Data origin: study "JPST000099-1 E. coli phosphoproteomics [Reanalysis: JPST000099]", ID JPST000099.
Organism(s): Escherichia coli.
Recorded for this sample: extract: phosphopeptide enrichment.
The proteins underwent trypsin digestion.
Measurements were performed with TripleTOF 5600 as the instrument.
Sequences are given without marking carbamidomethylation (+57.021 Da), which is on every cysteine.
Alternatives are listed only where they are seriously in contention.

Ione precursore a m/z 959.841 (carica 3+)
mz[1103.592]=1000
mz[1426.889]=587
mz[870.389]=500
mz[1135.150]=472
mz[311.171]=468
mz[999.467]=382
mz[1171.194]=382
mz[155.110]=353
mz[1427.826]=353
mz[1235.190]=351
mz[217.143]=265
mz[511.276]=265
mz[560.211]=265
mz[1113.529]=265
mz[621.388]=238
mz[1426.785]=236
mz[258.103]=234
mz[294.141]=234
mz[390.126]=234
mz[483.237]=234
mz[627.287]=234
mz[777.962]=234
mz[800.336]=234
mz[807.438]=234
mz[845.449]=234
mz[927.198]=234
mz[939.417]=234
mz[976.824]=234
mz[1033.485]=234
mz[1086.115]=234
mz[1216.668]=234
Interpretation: S[Phospho]LQEAVMEEIIKPILPAEWLTSATK
Certainty: probable, 90%
Modified residues: phosphorylation on S1; Monoisotopic mass: 2876.4647 Da; Explained intensity: 27%; Bonds covered: 5 of 24; Protein match: S-adenosylmethionine synthase (metK, P0A819); Protein positions: 198-222; Organism: Escherichia coli; Precursor neutral mass: 2876.501 Da
Peak identities: y14++ at 777.962, b9-H3PO4 at 999.467, y10 at 1103.592, y20++ at 1135.150, y11 at 1216.668, y22++ at 1235.190